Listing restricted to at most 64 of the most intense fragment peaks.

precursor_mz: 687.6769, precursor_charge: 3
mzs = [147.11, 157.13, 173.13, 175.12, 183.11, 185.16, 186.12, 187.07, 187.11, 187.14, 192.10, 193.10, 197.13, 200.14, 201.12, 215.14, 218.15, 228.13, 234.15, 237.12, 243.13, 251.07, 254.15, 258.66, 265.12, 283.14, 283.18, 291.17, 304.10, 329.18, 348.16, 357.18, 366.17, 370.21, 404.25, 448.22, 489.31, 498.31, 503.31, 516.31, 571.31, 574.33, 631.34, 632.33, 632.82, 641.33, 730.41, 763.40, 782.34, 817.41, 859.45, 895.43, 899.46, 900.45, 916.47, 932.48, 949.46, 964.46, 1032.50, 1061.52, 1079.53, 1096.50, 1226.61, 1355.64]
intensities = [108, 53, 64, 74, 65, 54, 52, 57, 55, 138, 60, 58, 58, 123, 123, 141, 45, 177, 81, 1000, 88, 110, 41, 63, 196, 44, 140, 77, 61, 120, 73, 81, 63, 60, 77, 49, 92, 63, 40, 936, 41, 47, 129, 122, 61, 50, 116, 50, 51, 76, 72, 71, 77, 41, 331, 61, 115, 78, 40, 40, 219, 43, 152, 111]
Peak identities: [(147.11, "y1"), (234.15, "y2"), (516.31, "y5"), (258.66, "y5(2+)"), (631.34, "y6"), (730.41, "y7"), (859.45, "y8"), (916.47, "y9"), (1079.53, "y10"), (1226.61, "y11"), (1355.64, "y12"), (265.12, "b2"), (366.17, "b3"), (1061.52, "y10-18"), (348.16, "b3-18"), (817.41, "b7-18"), (237.12, "a2"), (186.12, "int(GK)"), (187.07, "int(GE)"), (187.14, "int(TL-28)"), (197.13, "int(TL-18)"), (200.14, "int(LN-28)"), (215.14, "int(TL)"), (228.13, "int(LN)"), (243.13, "int(LE)"), (283.18, "int(PGK)"), (329.18, "int(TLN)"), (357.18, "int(NLE)"), (370.21, "int(PGKS)")]
Match: TYTLNLEFYGEVDPGKSK - confident, 99%
Bonds covered: 12 of 17

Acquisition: The specimen is from Pocillopora acuta. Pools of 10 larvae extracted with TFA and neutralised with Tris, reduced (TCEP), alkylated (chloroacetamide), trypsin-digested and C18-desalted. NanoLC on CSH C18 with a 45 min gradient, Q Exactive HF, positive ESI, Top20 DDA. The sample: material: whole larvae (pool of 10); time: planula larva. Enzyme used for proteolysis: trypsin. Mass spectrometer: Q Exactive HF. Fragmentation method: HCD.